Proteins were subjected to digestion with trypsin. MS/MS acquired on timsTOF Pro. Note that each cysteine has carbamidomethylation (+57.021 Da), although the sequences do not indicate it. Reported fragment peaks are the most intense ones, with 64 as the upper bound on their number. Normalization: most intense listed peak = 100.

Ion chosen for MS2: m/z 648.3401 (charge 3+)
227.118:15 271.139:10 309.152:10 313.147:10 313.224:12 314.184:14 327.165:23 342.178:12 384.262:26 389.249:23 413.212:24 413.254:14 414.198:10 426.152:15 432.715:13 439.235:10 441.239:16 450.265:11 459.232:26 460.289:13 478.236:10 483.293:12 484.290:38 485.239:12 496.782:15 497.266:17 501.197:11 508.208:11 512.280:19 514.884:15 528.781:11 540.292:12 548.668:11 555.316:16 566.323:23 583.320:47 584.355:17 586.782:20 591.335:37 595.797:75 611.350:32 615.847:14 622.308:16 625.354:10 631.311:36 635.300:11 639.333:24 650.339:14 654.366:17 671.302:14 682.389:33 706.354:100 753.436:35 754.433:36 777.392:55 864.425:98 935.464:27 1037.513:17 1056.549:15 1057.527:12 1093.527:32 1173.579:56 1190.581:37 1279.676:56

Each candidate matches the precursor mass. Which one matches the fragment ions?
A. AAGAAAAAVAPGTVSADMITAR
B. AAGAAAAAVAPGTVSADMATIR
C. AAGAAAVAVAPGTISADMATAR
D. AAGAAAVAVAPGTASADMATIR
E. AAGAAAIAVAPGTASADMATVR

Final answer: D, AAGAAAVAVAPGTASADMATIR. In terms of matched b and y ions, the counts are 10 for A, 11 for B, 13 for C, 19 for D and 3 for E.

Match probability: 99%
Assigned peaks:
389.249 y(3)
460.289 y(4)
591.335 y(5)
706.354 y(6)
777.392 y(7)
864.425 y(8)
432.715 y(8)(2+)
935.464 y(9)
1093.527 y(11)
1190.581 y(12)
595.797 y(12)(2+)
631.311 y(13)(2+)
271.139 b(4)
342.178 b(5)
413.212 b(6)
512.280 b(7)
583.320 b(8)
682.389 b(9)
753.436 b(10)
459.232 y(9)-18(2+)
1173.579 y(12)-17
586.782 y(12)-18(2+)
622.308 y(13)-18(2+)
314.184 a(5)
484.290 a(7)
327.165 int APGT
414.198 int PGTAS
485.239 int PGTASA